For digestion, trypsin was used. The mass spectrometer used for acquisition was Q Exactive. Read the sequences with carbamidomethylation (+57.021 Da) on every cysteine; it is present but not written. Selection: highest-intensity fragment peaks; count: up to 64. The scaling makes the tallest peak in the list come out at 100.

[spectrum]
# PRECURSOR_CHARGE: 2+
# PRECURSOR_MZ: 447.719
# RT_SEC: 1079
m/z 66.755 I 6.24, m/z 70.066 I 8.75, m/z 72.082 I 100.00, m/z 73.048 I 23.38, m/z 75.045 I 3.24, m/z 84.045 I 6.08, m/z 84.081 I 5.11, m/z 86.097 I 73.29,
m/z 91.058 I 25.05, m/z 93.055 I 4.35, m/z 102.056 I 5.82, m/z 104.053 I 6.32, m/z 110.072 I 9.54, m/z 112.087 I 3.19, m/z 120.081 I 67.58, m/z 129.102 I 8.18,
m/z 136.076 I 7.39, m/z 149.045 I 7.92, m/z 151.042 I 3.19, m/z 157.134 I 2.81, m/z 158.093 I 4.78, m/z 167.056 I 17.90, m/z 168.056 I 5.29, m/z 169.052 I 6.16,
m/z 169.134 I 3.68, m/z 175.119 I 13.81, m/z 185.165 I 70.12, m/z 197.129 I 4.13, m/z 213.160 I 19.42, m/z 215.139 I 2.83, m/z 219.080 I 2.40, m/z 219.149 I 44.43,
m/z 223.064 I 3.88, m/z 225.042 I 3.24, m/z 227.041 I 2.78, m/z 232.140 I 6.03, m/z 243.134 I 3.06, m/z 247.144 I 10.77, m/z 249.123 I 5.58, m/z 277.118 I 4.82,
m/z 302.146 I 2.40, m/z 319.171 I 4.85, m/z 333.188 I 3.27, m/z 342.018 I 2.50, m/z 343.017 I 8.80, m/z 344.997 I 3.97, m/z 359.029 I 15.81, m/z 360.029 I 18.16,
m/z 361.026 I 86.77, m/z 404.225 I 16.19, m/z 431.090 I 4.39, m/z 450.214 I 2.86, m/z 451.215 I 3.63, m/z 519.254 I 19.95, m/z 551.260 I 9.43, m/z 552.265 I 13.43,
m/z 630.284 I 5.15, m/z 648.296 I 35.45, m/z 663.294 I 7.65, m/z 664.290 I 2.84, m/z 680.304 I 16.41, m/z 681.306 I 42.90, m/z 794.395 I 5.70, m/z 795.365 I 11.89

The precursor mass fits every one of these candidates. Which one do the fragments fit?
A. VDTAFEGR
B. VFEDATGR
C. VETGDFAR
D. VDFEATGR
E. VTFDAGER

B: VFEDATGR.

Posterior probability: 99%
Peak labels: 72.082 [imm. V], 84.045 [imm. E-18], 102.056 [imm. E], 112.087 [imm. R-17], 120.081 [imm. F], 158.093 [y1-17], 175.119 [y1], 219.149 [a2], 232.140 [y2], 247.144 [b2], 333.188 [y3], 404.225 [y4], 519.254 [y5], 630.284 [y6-18], 648.296 [y6], 663.294 [b6], 795.365 [y7]